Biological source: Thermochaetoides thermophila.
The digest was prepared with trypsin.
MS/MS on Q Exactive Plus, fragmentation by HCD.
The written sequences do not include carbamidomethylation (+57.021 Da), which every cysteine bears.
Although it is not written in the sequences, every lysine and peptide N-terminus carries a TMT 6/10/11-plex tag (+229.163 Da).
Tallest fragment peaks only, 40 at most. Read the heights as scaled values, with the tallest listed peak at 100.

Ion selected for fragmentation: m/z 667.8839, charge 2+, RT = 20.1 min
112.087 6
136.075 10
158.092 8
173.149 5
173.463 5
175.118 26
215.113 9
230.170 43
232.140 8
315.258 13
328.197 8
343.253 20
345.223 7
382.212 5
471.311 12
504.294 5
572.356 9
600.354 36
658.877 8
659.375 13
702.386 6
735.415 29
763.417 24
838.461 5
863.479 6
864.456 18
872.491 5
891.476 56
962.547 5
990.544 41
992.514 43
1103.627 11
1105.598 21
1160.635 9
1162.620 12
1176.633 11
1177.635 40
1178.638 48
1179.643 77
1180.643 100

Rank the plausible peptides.
LQEYQVIGR [near certain, 99%]

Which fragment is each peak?
y1 = 175.118; y2 = 232.140; y3 = 345.223; y6 = 735.415; y7 = 864.456; y8 = 992.514; b1 = 343.253; b2 = 471.311; b3 = 600.354; b4 = 763.417; b5 = 891.476; b6 = 990.544; b7 = 1103.627; y1-17 = 158.092; y2-17 = 215.113; y3-17 = 328.197; a1 = 315.258; a5 = 863.479; a6 = 962.547; precursor-18^2 = 658.877; precursor-17^2 = 659.375; immonium R-17 = 112.087; immonium Y = 136.075; intact tag = 230.170